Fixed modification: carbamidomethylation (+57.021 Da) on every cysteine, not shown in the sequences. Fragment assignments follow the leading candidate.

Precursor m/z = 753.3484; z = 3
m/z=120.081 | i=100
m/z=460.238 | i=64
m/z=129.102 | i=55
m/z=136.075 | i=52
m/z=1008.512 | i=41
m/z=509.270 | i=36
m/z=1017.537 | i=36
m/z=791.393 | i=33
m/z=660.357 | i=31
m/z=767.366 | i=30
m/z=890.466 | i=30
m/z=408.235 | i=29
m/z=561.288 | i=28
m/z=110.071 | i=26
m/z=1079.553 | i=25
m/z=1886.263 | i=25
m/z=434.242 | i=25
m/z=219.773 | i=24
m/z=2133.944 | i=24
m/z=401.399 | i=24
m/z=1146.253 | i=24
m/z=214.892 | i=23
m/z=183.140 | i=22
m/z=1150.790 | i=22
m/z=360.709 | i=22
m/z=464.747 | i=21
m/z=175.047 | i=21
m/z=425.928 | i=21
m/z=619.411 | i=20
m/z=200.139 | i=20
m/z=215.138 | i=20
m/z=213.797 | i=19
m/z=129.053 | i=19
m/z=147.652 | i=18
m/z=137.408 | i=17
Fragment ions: {"460.238": "y4", "561.288": "y5", "660.357": "y6", "791.393": "y7", "890.466": "y8", "129.102": "y1-H2O", "120.081": "imm. F"}
Top hit: FEDNFDATSNLNVMVTPTDK - 90%
Modified residues: none; Elemental formula: C97H148N24O36S; Theoretical neutral mass: 2257.0209 Da; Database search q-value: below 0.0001; From protein: Oxygen-evolving enhancer protein 2-1, chloroplastic (PSBP1, Q42029); Position in protein: 126-145; Neutral mass: 2257.023 Da

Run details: The sample: organism: Arabidopsis thaliana; strain: Col-0; material: purified chloroplasts from rosette leaves; time: about 9 weeks after sowing; medium: potting mix, short day (10 h light); extract: PreOmics iST lysis, S-trap tryptic digest. Digestion was done with trypsin. Note that the data were acquired on Q Exactive HF with HCD fragmentation.